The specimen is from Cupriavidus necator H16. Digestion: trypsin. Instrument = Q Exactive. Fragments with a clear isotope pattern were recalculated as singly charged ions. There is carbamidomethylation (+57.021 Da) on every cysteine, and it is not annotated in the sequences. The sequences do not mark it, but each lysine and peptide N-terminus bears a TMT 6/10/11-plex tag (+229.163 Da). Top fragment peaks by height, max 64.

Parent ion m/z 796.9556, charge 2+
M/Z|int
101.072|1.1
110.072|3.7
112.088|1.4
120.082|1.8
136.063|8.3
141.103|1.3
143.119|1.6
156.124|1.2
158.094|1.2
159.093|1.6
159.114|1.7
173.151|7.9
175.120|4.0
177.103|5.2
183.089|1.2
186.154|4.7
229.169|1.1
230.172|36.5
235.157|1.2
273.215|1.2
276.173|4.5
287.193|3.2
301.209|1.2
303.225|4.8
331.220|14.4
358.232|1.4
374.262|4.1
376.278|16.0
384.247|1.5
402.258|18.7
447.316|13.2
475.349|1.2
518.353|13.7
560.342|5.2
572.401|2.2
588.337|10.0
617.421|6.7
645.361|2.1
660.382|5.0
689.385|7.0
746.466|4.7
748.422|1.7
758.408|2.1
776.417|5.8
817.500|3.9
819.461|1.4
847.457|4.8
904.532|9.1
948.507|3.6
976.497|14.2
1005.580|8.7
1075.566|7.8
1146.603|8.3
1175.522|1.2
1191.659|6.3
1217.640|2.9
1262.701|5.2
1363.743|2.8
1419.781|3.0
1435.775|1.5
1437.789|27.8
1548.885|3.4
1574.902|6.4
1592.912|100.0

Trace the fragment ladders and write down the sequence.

The precursor at m/z 796.9556 with charge 2+ has a neutral mass of 1591.897 Da.

y-ion ladder, read starting at the C-terminus, from H2O plus a proton (19.018):
y1 376.278: +357.260 = K(+229.16)
y2 447.316: +71.038 = A
y3 518.353: +71.037 = A
y4 617.421: +99.068 = V
y5 746.466: +129.045 = E
y6 817.500: +71.034 = A
y7 904.532: +87.032 = S
y8 1005.580: +101.048 = T
y9 1191.659: +186.079 = W
y10 1262.701: +71.042 = A
Final y -> MH+: 330.20 = T with the terminal +229.16

Starting from a proton (1.007), the b series reads from the N-terminus:
b1 331.220: +330.213 = T with the terminal +229.16
b2 402.258: +71.038 = A
b3 588.337: +186.079 = W
b4 689.385: +101.048 = T
b5 776.417: +87.032 = S
b6 847.457: +71.040 = A
b7 976.497: +129.040 = E
b8 1075.566: +99.069 = V
b9 1146.603: +71.037 = A
b10 1217.640: +71.037 = A
Going from the last b ion to the whole peptide (MH+ minus water): 357.25 = K(+229.16)

The peptide assignment is TAWTSAEVAAK, for which the calculated mass is 1591.898 Da.

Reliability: very high, 99%
Peaks accounted for:
| m/z | ion |
|---|---|
| 159.09 | W immonium |
| 230.17 | cleaved tag |
| 303.23 | a1 |
| 331.22 | b1 |
| 374.26 | a2 |
| 376.28 | y1 |
| 384.25 | b2-H2O |
| 402.26 | b2 |
| 447.32 | y2 |
| 518.35 | y3 |
| 560.34 | a3 |
| 588.34 | b3 |
| 617.42 | y4 |
| 689.39 | b4 |
| 746.47 | y5 |
| 748.42 | a5 |
| 758.41 | b5-H2O |
| 776.42 | b5 |
| 817.50 | y6 |
| 819.46 | a6 |
| 847.46 | b6 |
| 904.53 | y7 |
| 948.51 | a7 |
| 976.50 | b7 |
| 1005.58 | y8 |
| 1075.57 | b8 |
| 1146.60 | b9 |
| 1191.66 | y9 |
| 1217.64 | b10 |
| 1262.70 | y10 |
| 1592.91 | parent |